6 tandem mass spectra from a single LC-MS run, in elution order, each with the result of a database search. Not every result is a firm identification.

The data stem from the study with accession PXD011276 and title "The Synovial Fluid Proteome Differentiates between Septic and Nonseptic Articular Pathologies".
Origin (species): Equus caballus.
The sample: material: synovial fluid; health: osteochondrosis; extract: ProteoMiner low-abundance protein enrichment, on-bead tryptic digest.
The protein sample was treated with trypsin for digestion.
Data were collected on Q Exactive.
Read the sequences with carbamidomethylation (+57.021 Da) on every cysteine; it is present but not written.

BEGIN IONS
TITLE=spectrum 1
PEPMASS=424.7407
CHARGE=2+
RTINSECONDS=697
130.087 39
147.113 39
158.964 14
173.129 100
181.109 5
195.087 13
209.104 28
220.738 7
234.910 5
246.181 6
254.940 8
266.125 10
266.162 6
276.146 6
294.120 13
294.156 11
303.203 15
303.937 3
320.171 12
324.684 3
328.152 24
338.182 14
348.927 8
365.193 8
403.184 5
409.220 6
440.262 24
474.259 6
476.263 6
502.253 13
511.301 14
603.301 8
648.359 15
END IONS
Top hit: SIHAHGVK (firm)
Mods: none | Elemental formula: C37H61N13O10 | Precursor neutral mass: 847.467 Da
Peaks accounted for:
ion	m/z
y1-NH3	130.087
y1	147.113
a2	173.129
int. HA-CO	181.109
int. HG	195.087
int. HA	209.104
y2	246.181
int. AHG	266.125
int. HGV	294.156
y3	303.203
b3-H2O	320.171
y6++	324.684
b3	338.182
int. AHGV	365.193
int. HAHG	403.184
b4	409.220
y4	440.262
y5	511.301
b6	603.301
y6	648.359

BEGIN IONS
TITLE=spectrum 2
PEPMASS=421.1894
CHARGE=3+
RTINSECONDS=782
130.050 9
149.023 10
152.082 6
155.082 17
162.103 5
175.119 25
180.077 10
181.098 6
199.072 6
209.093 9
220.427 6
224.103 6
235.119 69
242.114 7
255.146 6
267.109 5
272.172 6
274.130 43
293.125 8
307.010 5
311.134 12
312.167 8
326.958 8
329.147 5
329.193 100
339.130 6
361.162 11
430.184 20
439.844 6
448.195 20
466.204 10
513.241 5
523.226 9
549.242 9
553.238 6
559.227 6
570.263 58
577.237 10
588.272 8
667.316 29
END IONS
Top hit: HPGSSEPGS(-h2o)DGPR (tentative); alternatively HPGSSEPGSD(-h2o)GPR (tentative)
Precursor neutral mass: 1260.546 Da
Peaks accounted for (first sequence):
ion	m/z
int. PG	155.082
y1	175.119
int. PGS(-h2o)	224.103
b2	235.119
int. PGS	242.114
y2-NH3	255.146
y2	272.172
b3-H2O	274.130
y3-NH3	312.167
int. PGSS	329.147
y3	329.193
int. PGS(-h2o)D	339.130
b4-H2O	361.162
b5-H2O	448.195
b5	466.204
y5	513.241
y6-NH3	553.238
y6	570.263
b6-H2O	577.237
y7	667.316

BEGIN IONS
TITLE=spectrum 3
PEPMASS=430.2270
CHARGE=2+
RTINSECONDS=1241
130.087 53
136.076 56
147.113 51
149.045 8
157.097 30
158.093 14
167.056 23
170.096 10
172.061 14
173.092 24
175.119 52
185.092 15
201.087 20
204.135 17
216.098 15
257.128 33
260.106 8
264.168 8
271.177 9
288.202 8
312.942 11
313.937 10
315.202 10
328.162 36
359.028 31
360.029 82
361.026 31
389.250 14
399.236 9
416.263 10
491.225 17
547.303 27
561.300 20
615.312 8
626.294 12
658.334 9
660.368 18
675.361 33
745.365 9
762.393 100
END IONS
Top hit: PSQMQLR (firm)
Mods: none | Elemental formula: C35H62N12O11S | Species: Equus caballus | Precursor neutral mass: 858.439 Da
Peaks accounted for:
ion	m/z
a2	157.097
y1-NH3	158.093
y1	175.119
b2	185.092
y2-NH3	271.177
y2	288.202
y3-NH3	399.236
y3	416.263
y4	547.303
y5-NH3	658.334
y5	675.361
y6-NH3	745.365
y6	762.393

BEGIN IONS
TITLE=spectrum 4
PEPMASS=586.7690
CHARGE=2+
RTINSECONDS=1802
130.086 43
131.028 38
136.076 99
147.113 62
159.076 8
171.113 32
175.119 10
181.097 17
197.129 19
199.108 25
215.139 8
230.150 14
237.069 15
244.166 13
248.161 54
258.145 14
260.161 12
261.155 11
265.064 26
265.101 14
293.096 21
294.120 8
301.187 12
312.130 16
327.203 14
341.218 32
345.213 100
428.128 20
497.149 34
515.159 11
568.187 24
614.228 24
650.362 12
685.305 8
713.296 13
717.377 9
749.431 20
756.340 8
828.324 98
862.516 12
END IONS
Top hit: not identified
Precursor neutral mass: 1171.523 Da

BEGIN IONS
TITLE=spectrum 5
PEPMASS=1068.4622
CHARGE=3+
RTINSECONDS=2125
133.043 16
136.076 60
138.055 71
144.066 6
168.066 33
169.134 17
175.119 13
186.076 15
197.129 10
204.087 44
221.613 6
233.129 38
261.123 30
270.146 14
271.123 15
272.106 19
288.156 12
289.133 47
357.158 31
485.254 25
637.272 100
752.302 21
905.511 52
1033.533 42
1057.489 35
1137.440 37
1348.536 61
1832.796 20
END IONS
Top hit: YPYTGQDCSTVVPVCKPNPCQN(deam)GGTCSR (good)
Mods: deamidation on N22 | Elemental formula: C131H203N39O47S4 | Species: Equus caballus | Precursor neutral mass: 3202.365 Da
Peaks accounted for:
ion	m/z
Imm-C(cam)	133.043
Imm-Y	136.076
int. VP-CO	169.134
y1	175.119
int. VP	197.129
a2	233.129
b2	261.123
int. STV-H2O	270.146
int. STV	288.156
int. CK	289.133
int. PVC	357.158
int. PVCK	485.254
y6	637.272
y7	752.302
y19-H2O++	1057.489
y10	1137.440
y12	1348.536
y16	1832.796

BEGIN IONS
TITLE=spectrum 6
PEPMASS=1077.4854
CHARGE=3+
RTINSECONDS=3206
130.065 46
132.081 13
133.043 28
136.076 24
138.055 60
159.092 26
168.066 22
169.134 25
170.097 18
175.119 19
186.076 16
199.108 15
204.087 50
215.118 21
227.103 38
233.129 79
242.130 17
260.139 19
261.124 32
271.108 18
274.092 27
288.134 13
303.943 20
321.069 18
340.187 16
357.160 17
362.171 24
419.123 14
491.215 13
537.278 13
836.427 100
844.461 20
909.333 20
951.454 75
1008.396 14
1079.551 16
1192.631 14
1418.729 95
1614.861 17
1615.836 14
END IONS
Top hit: WTPYTECEEVCCPVPELKN(deam)GEIFSQR isolated at M+1 (fair)
Precursor neutral mass: 3229.434 Da (M+1 peak)
Peaks accounted for:
ion	m/z
Imm-C(cam)	133.043
Imm-Y	136.076
Imm-W	159.092
y1	175.119
a2	260.139
b2	288.134
int. PEL	340.187
int. CPV	357.160
int. TPY	362.171
int. ECE	419.123
int. PYTE	491.215
y4	537.278
y7	836.427
y8	951.454
y9	1079.551
y10	1192.631
y12	1418.729
y14	1614.861